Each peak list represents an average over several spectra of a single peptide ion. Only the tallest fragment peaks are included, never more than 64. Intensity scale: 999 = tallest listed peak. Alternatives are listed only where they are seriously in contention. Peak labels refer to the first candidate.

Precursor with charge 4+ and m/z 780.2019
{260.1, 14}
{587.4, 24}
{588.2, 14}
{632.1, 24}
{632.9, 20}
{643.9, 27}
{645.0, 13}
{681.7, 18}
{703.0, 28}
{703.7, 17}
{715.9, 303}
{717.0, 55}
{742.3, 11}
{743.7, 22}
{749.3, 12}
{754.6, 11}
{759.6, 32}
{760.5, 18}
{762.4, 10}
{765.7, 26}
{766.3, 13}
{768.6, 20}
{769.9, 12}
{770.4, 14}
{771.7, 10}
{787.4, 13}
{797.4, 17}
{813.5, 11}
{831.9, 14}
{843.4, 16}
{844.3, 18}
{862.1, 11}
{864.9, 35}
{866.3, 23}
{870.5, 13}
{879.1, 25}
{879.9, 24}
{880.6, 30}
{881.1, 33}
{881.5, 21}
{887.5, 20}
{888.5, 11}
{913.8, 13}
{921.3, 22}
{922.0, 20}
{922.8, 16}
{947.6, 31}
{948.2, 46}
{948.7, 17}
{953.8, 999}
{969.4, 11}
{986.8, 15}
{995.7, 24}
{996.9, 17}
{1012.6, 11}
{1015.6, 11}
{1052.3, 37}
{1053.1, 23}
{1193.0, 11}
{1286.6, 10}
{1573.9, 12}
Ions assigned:
759.6	y7
887.5	y8
947.6	y17^2
632.1	y17^3
703.0	y19^3
921.3	y25^3
953.8	y26^3
995.7	b18^2
1052.3	b19^2
880.6	b8-NH3
760.5	y7 M+1
888.5	y8 M+1
Assignment: MQPGITLRDLVHAIPLYAIKQGLLTVEK [0.99]
Molecular formula: C143H241N37O38S; Theoretical neutral mass: 3116.7784 Da; Share of listed intensity explained: 52%; Backbone bonds with an ion: 8 of 27; From protein: Aconitate hydratase B (acnB, P36683); Location: 540-567; Taxon: Escherichia coli; Order not fixed by the main ion series: M1-Q2, G4-D9, L10-V11, H12-A18, G22-K28

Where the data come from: The analysed material came from Escherichia coli. Precursors were fragmented using CID. Fragment m/z values are accurate only to about 0.5.